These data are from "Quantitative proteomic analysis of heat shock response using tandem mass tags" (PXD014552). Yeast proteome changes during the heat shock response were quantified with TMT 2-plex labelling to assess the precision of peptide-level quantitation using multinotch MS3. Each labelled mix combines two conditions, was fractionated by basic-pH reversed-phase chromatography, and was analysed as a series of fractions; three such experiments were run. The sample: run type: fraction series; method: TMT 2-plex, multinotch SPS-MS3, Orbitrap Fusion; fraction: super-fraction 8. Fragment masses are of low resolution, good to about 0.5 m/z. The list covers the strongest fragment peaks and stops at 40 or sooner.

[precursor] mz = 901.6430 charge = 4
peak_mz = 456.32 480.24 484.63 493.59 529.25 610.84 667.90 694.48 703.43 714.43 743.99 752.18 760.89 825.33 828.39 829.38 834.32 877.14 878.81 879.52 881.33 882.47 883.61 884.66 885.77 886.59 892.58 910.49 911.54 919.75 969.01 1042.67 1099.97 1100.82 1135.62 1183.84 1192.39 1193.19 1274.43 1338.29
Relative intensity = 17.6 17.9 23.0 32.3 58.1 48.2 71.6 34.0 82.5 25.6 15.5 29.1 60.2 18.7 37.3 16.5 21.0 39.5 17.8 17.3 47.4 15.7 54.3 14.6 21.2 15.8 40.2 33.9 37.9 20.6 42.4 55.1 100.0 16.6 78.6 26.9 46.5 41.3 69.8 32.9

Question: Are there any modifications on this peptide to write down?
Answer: Yes, the peptide has a TMT 6/10/11-plex tag on the N-terminus, oxidation on M18 and oxidation on M20.

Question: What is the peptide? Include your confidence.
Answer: [TMT6plex]-LHYANTGAYNADFDGDEM[Oxidation]NM[Oxidation]HFPQNENAR
Assignment confidence: 99%
Other contenders: none

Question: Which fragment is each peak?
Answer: 480.24 is b2, 529.25 is b8(2+), 610.84 is b9(2+), 667.90 is b10(2+), 703.43 is b11(2+), 714.43 is b4, 760.89 is b12(2+) or y12(2+), 828.39 is y7 or b5, 834.32 is b13(2+), 877.14 is b21(3+), 911.54 is y15(2+), 969.01 is y16(2+), 1042.67 is b17(2+) or y17(2+), 1099.97 is y18(2+), 1135.62 is y19(2+), 1192.39 is y20(2+), 1274.43 is y21(2+), 1338.29 is y23(2+)

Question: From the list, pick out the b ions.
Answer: b2, b4, b8, b9, b10, b11, b13 and b21.